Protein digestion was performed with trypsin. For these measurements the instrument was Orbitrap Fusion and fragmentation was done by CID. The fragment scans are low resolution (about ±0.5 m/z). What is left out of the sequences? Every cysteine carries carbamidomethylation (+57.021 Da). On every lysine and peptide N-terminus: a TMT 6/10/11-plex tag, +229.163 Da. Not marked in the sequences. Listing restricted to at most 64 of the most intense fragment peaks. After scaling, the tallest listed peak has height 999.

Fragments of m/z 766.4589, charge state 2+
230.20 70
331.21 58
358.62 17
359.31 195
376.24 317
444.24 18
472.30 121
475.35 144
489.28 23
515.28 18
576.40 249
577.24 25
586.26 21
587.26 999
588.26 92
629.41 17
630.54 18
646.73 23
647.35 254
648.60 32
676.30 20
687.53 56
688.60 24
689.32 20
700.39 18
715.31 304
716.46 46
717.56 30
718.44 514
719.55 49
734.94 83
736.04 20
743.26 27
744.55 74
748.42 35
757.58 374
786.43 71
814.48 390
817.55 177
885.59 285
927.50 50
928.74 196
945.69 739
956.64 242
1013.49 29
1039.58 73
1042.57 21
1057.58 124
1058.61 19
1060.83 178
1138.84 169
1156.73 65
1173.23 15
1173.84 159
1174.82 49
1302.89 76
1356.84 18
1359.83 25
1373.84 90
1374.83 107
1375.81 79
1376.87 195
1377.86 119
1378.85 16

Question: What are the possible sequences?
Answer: ELDQVAATVK (prob. 99%)

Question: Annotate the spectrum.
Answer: a1 331.21, b1 359.31, y1 376.24, b2 472.30, y2 475.35, y3 576.40, y3 13C 577.24, b3 587.26, b3 13C 588.26, y4 647.35, a4 687.53, b4 715.31, b4 13C 716.46, y5 718.44, y5 13C 719.55, precursor-H2O++ 757.58, a5 786.43, b5 814.48, y6 817.55, b6 885.59, y7-H2O 927.50, y7 945.69, b7 956.64, b8-H2O 1039.58, y8-H2O 1042.57, b8 1057.58, b8 13C 1058.61, y8 1060.83, y9 1173.84, y9 13C 1174.82

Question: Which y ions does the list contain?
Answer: y1, y2, y3, y4, y5, y6, y7, y8 and y9.

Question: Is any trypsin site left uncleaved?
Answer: Missed cleavages: none.

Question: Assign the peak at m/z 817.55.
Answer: Identity of m/z 817.55: y6 - the last 6 residues (VAATVK), charge 1+.